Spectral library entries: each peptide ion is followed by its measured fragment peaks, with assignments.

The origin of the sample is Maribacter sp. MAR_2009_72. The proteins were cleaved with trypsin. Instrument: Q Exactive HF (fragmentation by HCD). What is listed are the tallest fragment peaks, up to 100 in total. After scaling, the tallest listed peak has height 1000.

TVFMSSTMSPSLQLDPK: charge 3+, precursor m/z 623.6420
[129.102, 621] (y(1)-H2O)
[130.087, 225] (y(1)-NH3)
[136.076, 1000]
[143.118, 90]
[147.113, 406] (y(1))
[157.097, 84]
[157.134, 133]
[159.076, 88]
[159.092, 216]
[169.133, 310]
[171.113, 126]
[173.129, 891] (a(2))
[175.119, 308]
[183.112, 184] (b(2)-H2O)
[183.149, 142]
[185.092, 137]
[185.165, 84]
[187.145, 88]
[197.128, 193]
[199.180, 180]
[200.140, 129]
[201.124, 457] (b(2))
[203.119, 104]
[207.113, 148]
[211.145, 84]
[213.087, 225]
[215.139, 518]
[217.136, 250]
[219.113, 214]
[225.124, 161]
[226.155, 97] (y(2)-H2O)
[229.118, 255]
[230.128, 111]
[235.108, 98]
[242.150, 125]
[243.133, 179]
[244.166, 736] (y(2))
[245.131, 98]
[251.123, 85]
[254.150, 99]
[267.115, 220]
[300.156, 193]
[312.156, 122]
[331.198, 190]
[348.192, 107] (b(3))
[426.235, 99] (internal-PSLQ)
[428.262, 99]
[449.255, 95] (y(8)++)
[489.309, 108]
[490.288, 94]
[502.764, 90]
[509.277, 123]
[510.268, 176]
[517.258, 151]
[575.330, 180]
[588.360, 193]
[600.334, 93] (y(5))
[602.398, 116]
[611.317, 99]
[629.324, 88]
[630.344, 134]
[631.347, 195]
[654.346, 349] (internal-PSLQLD)
[672.852, 144]
[688.375, 139]
[689.368, 87]
[694.385, 113]
[701.446, 103]
[717.425, 245]
[719.320, 115]
[741.379, 96]
[757.927, 93]
[787.458, 104]
[794.396, 86]
[795.391, 108]
[800.452, 168] (y(7))
[814.463, 95]
[834.440, 705]
[839.451, 114]
[872.436, 137]
[897.507, 420] (y(8))
[903.504, 96]
[931.412, 91]
[947.423, 126]
[978.533, 117]
[984.542, 176] (y(9))
[986.491, 98]
[1000.483, 99]
[1001.493, 134]
[1002.509, 96]
[1004.540, 236]
[1008.485, 98]
[1009.487, 264]
[1017.551, 87]
[1099.553, 88]
[1100.565, 133]
[1122.574, 94]
[1123.563, 109]
[1124.575, 115]
[1132.552, 93]
Confidence in the match: confident

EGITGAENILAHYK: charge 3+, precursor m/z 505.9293
[110.072, 276] (imm. H)
[116.071, 57]
[120.081, 1000]
[127.087, 266]
[129.066, 69]
[129.102, 650] (y(1)-H2O)
[130.086, 177] (y(1)-NH3)
[136.076, 830] (imm. Y)
[141.102, 91]
[143.118, 121]
[147.113, 300] (y(1))
[155.081, 369]
[157.134, 69]
[159.076, 122] (a(2))
[159.092, 95]
[165.102, 55]
[167.081, 56]
[169.061, 60] (b(2)-H2O)
[169.097, 69]
[173.129, 259]
[175.119, 241]
[183.113, 171]
[183.149, 94]
[185.129, 57]
[185.166, 137]
[186.124, 51]
[187.071, 63] (b(2))
[187.107, 62]
[187.144, 100]
[199.180, 58]
[200.139, 134]
[201.123, 145]
[203.119, 77]
[207.112, 156]
[211.108, 111]
[215.139, 118]
[227.176, 59]
[228.134, 396]
[235.108, 80]
[240.171, 85]
[242.149, 82]
[244.093, 52]
[244.130, 51]
[244.165, 108]
[250.153, 52]
[251.123, 51] (y(4)-NH3++)
[254.149, 129]
[260.196, 78]
[261.157, 114]
[262.118, 62]
[264.175, 56]
[268.166, 214]
[272.171, 103]
[288.203, 57]
[295.145, 73]
[304.091, 97]
[310.178, 206] (y(2))
[322.184, 56] (internal-LAH)
[330.182, 63]
[358.171, 102]
[371.195, 70]
[375.200, 272]
[383.193, 64] (b(4)-H2O)
[389.239, 93]
[447.235, 120] (y(3))
[477.245, 73]
[488.286, 226]
[489.283, 54]
[492.260, 213]
[497.299, 62]
[499.298, 86]
[518.270, 185] (y(4))
[558.286, 69] (y(10)++)
[571.392, 76]
[601.299, 54]
[609.321, 159]
[631.356, 224] (y(5))
[635.354, 163]
[641.335, 50]
[644.401, 280]
[655.322, 101]
[669.333, 75]
[698.418, 60]
[734.385, 87]
[743.465, 332]
[744.452, 102] (y(6))
[766.380, 155]
[779.425, 65]
[782.421, 225]
[797.420, 101]
[808.381, 76]
[810.437, 65]
[811.509, 58]
[856.549, 114]
[858.486, 92] (y(7))
[859.468, 58]
[879.427, 55]
[896.463, 151]
[910.469, 53]
[939.529, 54]
Confidence in the match: fairly confident

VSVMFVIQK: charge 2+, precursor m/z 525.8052
[73.085, 62]
[74.060, 34]
[84.045, 87] (imm. Q-NH3)
[84.081, 170] (imm. K-NH3)
[86.097, 1000] (imm. L/I)
[101.071, 46] (imm. Q)
[102.056, 105]
[104.053, 141] (imm. M)
[110.072, 139]
[119.049, 31]
[120.081, 216] (imm. F)
[129.102, 349] (y(1)-H2O)
[130.086, 94] (y(1)-NH3)
[136.076, 503]
[141.103, 29]
[143.118, 67]
[147.113, 253] (y(1))
[152.020, 32]
[155.118, 79]
[157.097, 56]
[159.113, 367] (a(2))
[159.971, 23]
[169.097, 70] (b(2)-H2O)
[171.113, 47]
[173.128, 44]
[175.119, 61]
[177.103, 26]
[183.112, 42]
[185.164, 31] (internal-VI-CO)
[186.123, 23]
[187.107, 299] (b(2))
[199.072, 43]
[199.180, 96]
[201.124, 39]
[203.121, 131] (internal-VM-CO)
[204.134, 25]
[205.099, 25]
[213.161, 34] (internal-VI)
[213.377, 94]
[217.082, 46]
[217.133, 57]
[219.149, 56] (internal-FV-CO)
[231.117, 63] (internal-VM)
[240.133, 38]
[242.149, 57] (internal-IQ)
[246.180, 50]
[247.143, 86] (internal-FV)
[251.121, 25] (internal-MF-CO)
[257.162, 75] (y(2)-H2O)
[258.145, 141] (y(2)-NH3)
[261.122, 29]
[268.165, 203] (b(3)-H2O)
[275.124, 32]
[275.172, 135] (y(2))
[279.117, 109] (internal-MF)
[283.142, 33]
[285.134, 24]
[286.175, 59] (b(3))
[291.167, 28]
[298.140, 36]
[304.084, 29]
[317.219, 61]
[318.147, 35] (internal-SVM)
[333.165, 29]
[341.218, 38] (internal-VIQ)
[349.171, 42]
[355.160, 53]
[360.228, 34] (internal-FVI)
[370.201, 26]
[372.224, 53]
[378.185, 237] (internal-VMF)
[383.219, 38] (y(6)++)
[388.215, 115]
[388.256, 118] (y(3))
[416.285, 30]
[417.297, 26]
[447.204, 65]
[459.255, 95]
[487.326, 112] (y(4))
[488.296, 30]
[489.292, 26]
[491.267, 44] (internal-MFVI)
[529.369, 48]
[538.606, 23]
[546.274, 46] (b(5)-H2O)
[549.297, 81]
[560.270, 42]
[564.286, 25] (b(5))
[606.321, 118]
[607.337, 33]
[634.393, 331] (y(5))
[646.296, 36]
[648.360, 74]
[673.352, 34]
[733.454, 65]
[734.460, 121]
[765.432, 255] (y(6))
[795.429, 40]
[864.500, 103] (y(7))
[951.523, 95] (y(8))
Confidence in the match: confident

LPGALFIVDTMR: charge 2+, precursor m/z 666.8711
[97.936, 41]
[98.048, 19]
[98.060, 21]
[105.642, 12]
[110.501, 24]
[118.393, 13]
[120.081, 27] (imm. F)
[124.729, 24]
[125.078, 13]
[126.055, 16]
[127.087, 40] (internal-PG-CO)
[136.076, 15]
[155.082, 228] (internal-PG)
[157.132, 17]
[158.093, 13] (y(1)-NH3)
[172.108, 26]
[175.119, 98] (y(1))
[183.149, 186] (a(2))
[183.587, 12]
[198.124, 43]
[211.144, 121] (b(2))
[226.119, 692] (internal-PGA)
[226.145, 22]
[233.165, 38] (internal-LF-CO)
[242.150, 37] (internal-GAL)
[248.618, 13]
[261.159, 36] (internal-LF)
[261.511, 12]
[268.166, 138] (b(3))
[289.135, 24] (y(2)-NH3)
[304.096, 71]
[306.159, 19] (y(2))
[311.208, 433] (a(4))
[321.192, 13] (b(4)-H2O)
[332.201, 14]
[339.203, 506] (b(4))
[339.250, 25]
[389.214, 14]
[390.181, 15] (y(3)-NH3)
[407.208, 293] (y(3))
[407.268, 25]
[424.291, 121] (a(5))
[441.250, 22]
[452.286, 65] (b(5))
[458.277, 127]
[486.270, 218] (internal-PGALF)
[505.208, 17] (y(4)-NH3)
[522.233, 155] (y(4))
[552.318, 37]
[571.358, 61] (a(6))
[599.353, 109] (b(6))
[601.326, 18] (y(11)-H2O++)
[610.329, 339] (y(11)++)
[615.315, 21]
[621.302, 405] (y(5))
[698.421, 27]
[712.437, 15] (b(7))
[717.378, 13]
[734.387, 506] (y(6))
[813.461, 20]
[864.429, 19] (y(7)-NH3)
[881.454, 1000] (y(7))
[994.539, 459] (y(8))
[1065.573, 160] (y(9))
[1122.312, 24]
[1122.597, 544] (y(10))
[1219.665, 88]
Confidence in the match: confident